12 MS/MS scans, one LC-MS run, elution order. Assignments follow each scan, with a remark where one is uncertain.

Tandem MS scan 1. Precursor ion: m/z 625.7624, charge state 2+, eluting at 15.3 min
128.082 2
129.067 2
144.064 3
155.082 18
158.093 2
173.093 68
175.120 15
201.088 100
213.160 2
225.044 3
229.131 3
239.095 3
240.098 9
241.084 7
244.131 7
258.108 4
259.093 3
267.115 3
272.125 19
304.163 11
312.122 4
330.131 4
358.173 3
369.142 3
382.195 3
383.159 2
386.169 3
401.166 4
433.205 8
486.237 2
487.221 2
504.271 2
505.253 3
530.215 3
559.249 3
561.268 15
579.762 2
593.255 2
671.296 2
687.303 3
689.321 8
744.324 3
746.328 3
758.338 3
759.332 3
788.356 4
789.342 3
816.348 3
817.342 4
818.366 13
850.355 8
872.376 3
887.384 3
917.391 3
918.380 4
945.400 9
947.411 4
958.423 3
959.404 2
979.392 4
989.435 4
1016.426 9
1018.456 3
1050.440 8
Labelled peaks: none
Likeliest peptide: no confident match

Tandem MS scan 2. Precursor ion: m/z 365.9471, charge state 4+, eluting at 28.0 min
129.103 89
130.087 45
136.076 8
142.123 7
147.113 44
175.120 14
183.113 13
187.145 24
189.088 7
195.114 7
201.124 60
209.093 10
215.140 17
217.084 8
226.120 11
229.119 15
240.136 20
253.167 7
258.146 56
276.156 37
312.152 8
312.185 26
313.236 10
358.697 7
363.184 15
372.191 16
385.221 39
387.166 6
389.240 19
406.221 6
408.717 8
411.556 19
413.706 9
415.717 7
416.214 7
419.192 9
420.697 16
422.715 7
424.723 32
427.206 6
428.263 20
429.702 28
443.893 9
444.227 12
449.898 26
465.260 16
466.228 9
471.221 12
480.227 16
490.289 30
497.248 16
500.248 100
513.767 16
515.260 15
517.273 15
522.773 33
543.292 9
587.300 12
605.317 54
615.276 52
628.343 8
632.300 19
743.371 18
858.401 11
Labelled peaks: 129.103 [y1-H2O], 130.087 [y1-NH3], 147.113 [y1], 201.124 [a2], 229.119 [b2], 258.146 [y2-H2O], 276.156 [y2], 358.697 [y6-NH3 2+], 385.221 [internal DLR], 387.166 [internal RDD], 389.240 [y3], 411.556 [y10 3+], 415.717 [y7-H2O 2+], 416.214 [y7-NH3 2+], 424.723 [y7 2+], 449.898 [y11 3+], 490.289 [y4], 500.248 [internal DLRD], 515.260 [internal RDDK], 587.300 [y5-H2O], 605.317 [y5]
Likeliest peptide: LDLRDDKDTIEK, 90%
Modified residues: none; Share of listed intensity explained: 54%; Residues the ladder does not order: L3-D5, D6-K7

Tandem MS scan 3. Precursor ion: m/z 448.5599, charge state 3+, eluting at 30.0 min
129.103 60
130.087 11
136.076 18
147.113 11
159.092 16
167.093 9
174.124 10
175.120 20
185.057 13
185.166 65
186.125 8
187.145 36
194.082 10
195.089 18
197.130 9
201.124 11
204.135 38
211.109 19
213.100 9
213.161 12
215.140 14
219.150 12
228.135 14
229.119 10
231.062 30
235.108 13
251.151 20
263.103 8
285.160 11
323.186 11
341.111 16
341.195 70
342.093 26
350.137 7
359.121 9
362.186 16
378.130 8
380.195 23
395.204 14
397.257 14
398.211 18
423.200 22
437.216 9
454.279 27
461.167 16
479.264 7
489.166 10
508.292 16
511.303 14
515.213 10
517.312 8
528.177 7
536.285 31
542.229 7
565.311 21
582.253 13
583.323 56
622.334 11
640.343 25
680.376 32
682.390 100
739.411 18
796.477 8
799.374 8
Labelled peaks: 129.103 [a1], 130.087 [y1-NH3], 147.113 [y1], 186.125 [y2-H2O], 204.135 [y2], 285.160 [b2], 323.186 [y3-H2O], 341.195 [y3], 359.121 [internal QDD], 362.186 [internal EIH-H2O], 378.130 [internal DDF], 380.195 [internal EIH], 437.216 [internal EIHG], 454.279 [y4], 479.264 [internal VEIH], 515.213 [b4], 565.311 [y5-H2O], 583.323 [y5], 682.390 [y6]
Likeliest peptide: [+57.0215]-VQDDFVEIHGK, 45% or VQD[+57.0215]DFVEIHGK, 15% or VQDD[+57.0215]FVEIHGK, 15%

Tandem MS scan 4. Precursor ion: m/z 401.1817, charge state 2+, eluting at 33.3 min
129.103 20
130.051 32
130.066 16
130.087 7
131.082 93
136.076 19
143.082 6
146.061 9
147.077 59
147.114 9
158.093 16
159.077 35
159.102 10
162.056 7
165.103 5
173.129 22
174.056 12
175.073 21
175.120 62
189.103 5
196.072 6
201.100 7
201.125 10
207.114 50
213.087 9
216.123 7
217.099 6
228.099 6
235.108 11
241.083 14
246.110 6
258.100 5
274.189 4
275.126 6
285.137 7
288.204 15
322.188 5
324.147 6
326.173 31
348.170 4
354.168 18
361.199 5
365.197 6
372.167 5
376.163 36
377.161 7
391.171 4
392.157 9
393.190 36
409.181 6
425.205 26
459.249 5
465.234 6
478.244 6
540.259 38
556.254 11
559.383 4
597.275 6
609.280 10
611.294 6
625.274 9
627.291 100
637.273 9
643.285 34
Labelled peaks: 131.082 [a2], 158.093 [y1-NH3], 159.077 [b2], 175.120 [y1], 228.099 [b3-H2O], 246.110 [b3], 288.204 [y2], 556.254 [y4], 625.274 [y5-H2O], 643.285 [y5]
Likeliest peptide: ASSS[+79.9663]TLR, 30%

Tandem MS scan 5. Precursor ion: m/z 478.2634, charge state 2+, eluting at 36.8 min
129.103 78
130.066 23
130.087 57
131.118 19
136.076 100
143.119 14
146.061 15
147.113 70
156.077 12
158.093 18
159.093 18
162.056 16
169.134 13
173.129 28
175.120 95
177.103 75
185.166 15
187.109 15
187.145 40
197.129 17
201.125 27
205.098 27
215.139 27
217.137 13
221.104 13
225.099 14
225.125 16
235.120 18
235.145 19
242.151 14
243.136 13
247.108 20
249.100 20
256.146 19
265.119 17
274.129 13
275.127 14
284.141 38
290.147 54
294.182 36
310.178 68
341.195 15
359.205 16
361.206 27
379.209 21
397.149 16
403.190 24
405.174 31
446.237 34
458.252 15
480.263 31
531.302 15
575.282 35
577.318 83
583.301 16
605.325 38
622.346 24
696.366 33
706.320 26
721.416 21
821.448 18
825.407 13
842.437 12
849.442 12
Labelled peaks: 129.103 [y1-H2O], 130.087 [y1-NH3], 147.113 [y1], 159.093 [immonium W], 225.125 [b2-NH3], 242.151 [b2], 294.182 [y2], 379.209 [b3], 458.252 [b4-H2O], 480.263 [y3], 577.318 [y4], 825.407 [y6-NH3], 842.437 [y6]
Likeliest peptide: IQHPWFK, 99%
Modified residues: none; Share of listed intensity explained: 26%; Residues the ladder does not order: none

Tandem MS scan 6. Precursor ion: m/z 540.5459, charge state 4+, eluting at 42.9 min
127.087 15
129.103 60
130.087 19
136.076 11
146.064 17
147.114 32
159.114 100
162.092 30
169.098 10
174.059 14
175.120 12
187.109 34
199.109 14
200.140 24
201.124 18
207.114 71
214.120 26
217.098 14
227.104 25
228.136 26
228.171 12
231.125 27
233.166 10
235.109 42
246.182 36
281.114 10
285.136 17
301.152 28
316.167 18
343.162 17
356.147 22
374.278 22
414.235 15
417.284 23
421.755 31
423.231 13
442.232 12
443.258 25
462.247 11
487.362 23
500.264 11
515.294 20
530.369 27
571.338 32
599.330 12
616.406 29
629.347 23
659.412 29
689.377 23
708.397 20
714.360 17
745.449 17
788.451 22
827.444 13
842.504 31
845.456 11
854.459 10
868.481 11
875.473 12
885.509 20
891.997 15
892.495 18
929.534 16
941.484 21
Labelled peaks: none
Likeliest peptide: no confident match

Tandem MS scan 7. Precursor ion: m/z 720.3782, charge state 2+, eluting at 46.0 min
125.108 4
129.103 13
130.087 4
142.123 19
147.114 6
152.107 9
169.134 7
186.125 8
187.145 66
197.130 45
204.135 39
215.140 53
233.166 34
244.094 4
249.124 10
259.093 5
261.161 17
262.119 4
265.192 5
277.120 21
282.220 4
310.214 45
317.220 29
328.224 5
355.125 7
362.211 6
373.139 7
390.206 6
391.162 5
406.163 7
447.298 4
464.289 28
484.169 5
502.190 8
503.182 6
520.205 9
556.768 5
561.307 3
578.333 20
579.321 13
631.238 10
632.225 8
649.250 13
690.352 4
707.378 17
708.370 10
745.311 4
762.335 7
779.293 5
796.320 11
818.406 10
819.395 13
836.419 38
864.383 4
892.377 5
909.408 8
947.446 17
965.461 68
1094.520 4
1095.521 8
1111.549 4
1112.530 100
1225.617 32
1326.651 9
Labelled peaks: 129.103 [y1-H2O], 130.087 [y1-NH3], 147.114 [y1], 186.125 [y2-H2O], 187.145 [a2], 197.130 [b2-H2O], 204.135 [y2], 215.140 [b2], 233.166 [internal IF-CO], 244.094 [internal EN], 249.124 [internal FE-CO], 259.093 [internal EQ[+0.9840]], 261.161 [internal IF], 262.119 [internal NF], 277.120 [internal FE], 310.214 [b3-H2O], 317.220 [y3], 328.224 [b3], 355.125 [internal Q[+0.9840]EN-H2O], 362.211 [internal TIF], 373.139 [internal Q[+0.9840]EN], 390.206 [internal IFE], 391.162 [internal ENF], 406.163 [internal FEQ[+0.9840]], 464.289 [y4], 520.205 [internal Q[+0.9840]ENF], 556.768 [y9 2+], 561.307 [y5-NH3], 578.333 [y5], 690.352 [y6-NH3], 707.378 [y6], 818.406 [y7-H2O], 819.395 [y7-NH3], 836.419 [y7], 947.446 [y8-H2O], 965.461 [y8], 1094.520 [y9-H2O], 1112.530 [y9], 1225.617 [y10]
Likeliest peptide: LTIFEQ[+0.9840]ENFLGK, 65% or LTIFEQEN[+0.9840]FLGK, 30%

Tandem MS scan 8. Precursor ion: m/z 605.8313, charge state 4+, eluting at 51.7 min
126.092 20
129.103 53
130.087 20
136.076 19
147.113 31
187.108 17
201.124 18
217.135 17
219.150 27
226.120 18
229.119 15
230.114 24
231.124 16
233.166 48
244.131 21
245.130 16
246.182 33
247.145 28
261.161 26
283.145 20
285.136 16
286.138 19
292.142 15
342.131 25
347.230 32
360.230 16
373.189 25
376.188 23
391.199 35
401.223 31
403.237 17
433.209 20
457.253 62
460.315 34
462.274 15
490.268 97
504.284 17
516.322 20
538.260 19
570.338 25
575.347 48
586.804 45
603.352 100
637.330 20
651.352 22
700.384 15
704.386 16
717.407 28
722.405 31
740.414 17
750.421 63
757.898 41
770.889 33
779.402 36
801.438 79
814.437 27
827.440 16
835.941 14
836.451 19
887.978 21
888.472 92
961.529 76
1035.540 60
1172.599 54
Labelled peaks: 129.103 [y1-H2O], 130.087 [y1-NH3], 147.113 [y1], 201.124 [internal TV], 219.150 [internal FV-CO], 226.120 [b2-H2O], 229.119 [internal LD], 233.166 [internal IF-CO], 244.131 [b2], 246.182 [y2], 247.145 [internal FV], 261.161 [internal IF], 285.136 [internal HF], 342.131 [internal PED], 347.230 [y3], 360.230 [internal FVI], 373.189 [b3-H2O], 376.188 [internal FLD], 391.199 [b3], 401.223 [y7 2+], 460.315 [y4], 462.274 [a4], 490.268 [b4], 575.347 [y5], 586.804 [y10 2+], 603.352 [b5], 704.386 [y6], 750.421 [b6], 770.889 [y13-NH3 2+], 779.402 [y13 2+], 801.438 [y7], 835.941 [y14 2+], 888.472 [y8], 1035.540 [y9], 1172.599 [y10]
Likeliest peptide: DKFVIFLDVK[+43.0058]HFSPEDLTVK, 80%

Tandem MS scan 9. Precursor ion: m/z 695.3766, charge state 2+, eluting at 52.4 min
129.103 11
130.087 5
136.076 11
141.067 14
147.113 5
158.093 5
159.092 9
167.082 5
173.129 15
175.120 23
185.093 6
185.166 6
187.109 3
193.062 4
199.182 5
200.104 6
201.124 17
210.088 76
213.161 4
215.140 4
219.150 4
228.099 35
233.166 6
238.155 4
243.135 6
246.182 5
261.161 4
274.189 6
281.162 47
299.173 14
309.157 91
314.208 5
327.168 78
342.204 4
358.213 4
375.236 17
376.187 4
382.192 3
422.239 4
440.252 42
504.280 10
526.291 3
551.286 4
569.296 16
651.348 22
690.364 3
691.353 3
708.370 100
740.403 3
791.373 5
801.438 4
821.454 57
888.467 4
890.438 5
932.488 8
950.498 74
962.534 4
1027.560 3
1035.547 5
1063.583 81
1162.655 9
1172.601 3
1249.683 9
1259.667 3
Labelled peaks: 129.103 [y1-H2O], 130.087 [y1-NH3], 147.113 [y1], 185.166 [internal VL-CO], 200.104 [a2], 210.088 [b2-H2O], 213.161 [internal VL], 215.140 [internal LE-CO], 228.099 [b2], 243.135 [internal LE], 299.173 [a3], 309.157 [b3-H2O], 327.168 [b3], 342.204 [internal VLE], 422.239 [b4-H2O], 440.252 [b4], 551.286 [b5-H2O], 569.296 [b5], 821.454 [y7], 932.488 [y8-H2O], 950.498 [y8], 1063.583 [y9], 1162.655 [y10]
Likeliest peptide: [+43.0058]-SPVLEKSSM[+15.9949]PKK, 35%

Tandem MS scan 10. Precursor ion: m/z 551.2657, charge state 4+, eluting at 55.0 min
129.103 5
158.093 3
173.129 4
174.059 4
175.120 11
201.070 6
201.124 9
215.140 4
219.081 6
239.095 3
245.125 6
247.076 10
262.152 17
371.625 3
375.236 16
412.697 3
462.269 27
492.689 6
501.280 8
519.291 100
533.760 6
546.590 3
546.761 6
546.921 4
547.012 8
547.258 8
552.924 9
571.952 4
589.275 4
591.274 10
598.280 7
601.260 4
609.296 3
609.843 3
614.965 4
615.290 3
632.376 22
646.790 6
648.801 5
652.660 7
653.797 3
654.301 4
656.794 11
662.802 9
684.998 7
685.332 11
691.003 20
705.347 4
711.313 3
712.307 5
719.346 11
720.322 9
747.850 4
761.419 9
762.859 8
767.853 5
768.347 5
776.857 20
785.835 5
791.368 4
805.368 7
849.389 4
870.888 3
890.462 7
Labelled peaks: 158.093 [y1-NH3], 173.129 [internal SL-CO], 175.120 [y1], 201.124 [internal SL], 219.081 [a2], 245.125 [y2-NH3], 247.076 [b2], 262.152 [y2], 375.236 [y3], 462.269 [y4], 501.280 [y5-H2O], 519.291 [y5], 546.761 [prec-H2O 4+], 547.012 [prec-NH3 4+], 547.258 [prec-NH3 4+ iso1], 571.952 [y15 3+], 609.843 [y11 2+], 614.965 [y16 3+], 632.376 [y6], 652.660 [y17 3+], 656.794 [b11 2+], 691.003 [y18 3+], 712.307 [b12-H2O 2+], 761.419 [y7], 785.835 [b13 2+], 870.888 [b15 2+], 890.462 [y8]
Likeliest peptide: MDLESQIESLKEELGSLSR and a calcium ion in place of two protons (+37.947 Da), position not fixed by the fragments, 90%

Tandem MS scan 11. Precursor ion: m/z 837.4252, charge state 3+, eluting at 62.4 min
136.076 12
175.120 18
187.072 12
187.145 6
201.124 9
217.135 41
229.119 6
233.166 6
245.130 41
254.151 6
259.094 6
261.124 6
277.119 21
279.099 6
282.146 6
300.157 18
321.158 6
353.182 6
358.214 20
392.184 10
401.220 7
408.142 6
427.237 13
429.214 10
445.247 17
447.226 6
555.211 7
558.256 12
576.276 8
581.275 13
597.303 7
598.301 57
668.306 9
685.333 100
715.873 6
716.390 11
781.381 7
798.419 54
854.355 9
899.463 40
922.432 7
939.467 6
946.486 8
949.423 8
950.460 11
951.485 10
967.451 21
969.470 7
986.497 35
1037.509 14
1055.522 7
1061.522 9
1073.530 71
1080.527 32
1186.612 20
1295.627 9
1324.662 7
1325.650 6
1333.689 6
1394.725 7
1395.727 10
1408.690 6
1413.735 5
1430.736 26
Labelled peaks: 136.076 [immonium Y], 175.120 [y1], 187.072 [b2], 201.124 [internal LS], 217.135 [internal PF-CO], 229.119 [internal DL], 245.130 [internal PF], 261.124 [internal PY], 277.119 [internal FE], 279.099 [internal YD], 282.146 [b3-H2O], 300.157 [b3], 321.158 [y2-NH3], 358.214 [internal LPF], 392.184 [internal YDL], 408.142 [internal EYD], 429.214 [b4-H2O], 445.247 [internal PFLS], 447.226 [b4], 555.211 [internal FEYD], 558.256 [b5-H2O], 576.276 [b5], 581.275 [y4-NH3], 598.301 [y4], 668.306 [y5-NH3], 685.333 [y5], 715.873 [y12 2+], 798.419 [y6], 854.355 [b7], 899.463 [y7], 949.423 [b8-H2O], 967.451 [b8], 969.470 [y8-NH3], 986.497 [y8], 1055.522 [y9-H2O], 1073.530 [y9], 1080.527 [b9], 1186.612 [y10], 1324.662 [b11], 1333.689 [y11], 1430.736 [y12]
Likeliest peptide: EGLFEYDLLPFLSSTISPYYR, 99%
Modified residues: none; Share of listed intensity explained: 82%; Residues the ladder does not order: E1-G2, Y6-D7, P18-Y20

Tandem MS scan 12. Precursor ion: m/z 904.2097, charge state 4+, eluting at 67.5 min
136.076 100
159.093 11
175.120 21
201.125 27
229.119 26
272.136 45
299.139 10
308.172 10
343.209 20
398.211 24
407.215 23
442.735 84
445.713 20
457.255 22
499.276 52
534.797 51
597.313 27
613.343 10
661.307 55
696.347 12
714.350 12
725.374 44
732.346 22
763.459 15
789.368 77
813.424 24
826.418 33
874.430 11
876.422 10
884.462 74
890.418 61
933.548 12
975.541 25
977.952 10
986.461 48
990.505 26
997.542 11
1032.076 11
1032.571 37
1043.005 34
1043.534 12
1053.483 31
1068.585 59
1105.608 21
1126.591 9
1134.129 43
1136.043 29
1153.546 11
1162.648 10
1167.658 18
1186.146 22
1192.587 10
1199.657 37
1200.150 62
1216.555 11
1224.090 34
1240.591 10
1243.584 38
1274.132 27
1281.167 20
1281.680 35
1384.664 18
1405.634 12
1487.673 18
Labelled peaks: 136.076 [immonium Y], 175.120 [y1], 201.125 [internal SL], 272.136 [b2], 308.172 [internal LGH], 343.209 [y3], 398.211 [b8-H2O 2+], 407.215 [b8 2+], 442.735 [b9 2+], 445.713 [y9 2+], 457.255 [y4], 499.276 [b10 2+], 534.797 [b11 2+], 597.313 [y6-CH4SO], 661.307 [y6], 696.347 [b7-H2O], 714.350 [b7], 725.374 [y8-CH4SO], 732.346 [y7], 789.368 [y8], 813.424 [b8], 826.418 [y9-CH4SO], 884.462 [b9], 890.418 [y9], 975.541 [b20 2+], 977.952 [y18-NH3 2+], 986.461 [y18 2+], 997.542 [b10], 1032.076 [b21 2+], 1053.483 [y10], 1068.585 [b11], 1105.608 [b22 2+], 1134.129 [b23 2+], 1167.658 [b12], 1199.657 [b24 2+], 1200.150 [b24 2+ iso1], 1216.555 [y11], 1224.090 [y23 2+], 1281.167 [b25 2+], 1487.673 [y14-CH4SO]
Likeliest peptide: RN[+0.9840]GQLGSVALAVGFSLALGHLFGMYYTGAGM[+15.9949]NPAR, 90%
Modified residues: deamidation on N2 and oxidation on M31; Share of listed intensity explained: 76%; Residues the ladder does not order: R1-N2, G3-S7, G13-A17, L18-H20, G30-M31, P33-A34

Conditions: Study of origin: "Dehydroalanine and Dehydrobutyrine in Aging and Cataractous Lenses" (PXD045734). The biological source of the sample is Homo sapiens. Sample conditions: material: lens fiber cells; extract: urea-insoluble fraction; lens region: inner nucleus. Digestion of the proteins employed trypsin. Fragmentation was carried out by HCD, with Q Exactive as the instrument.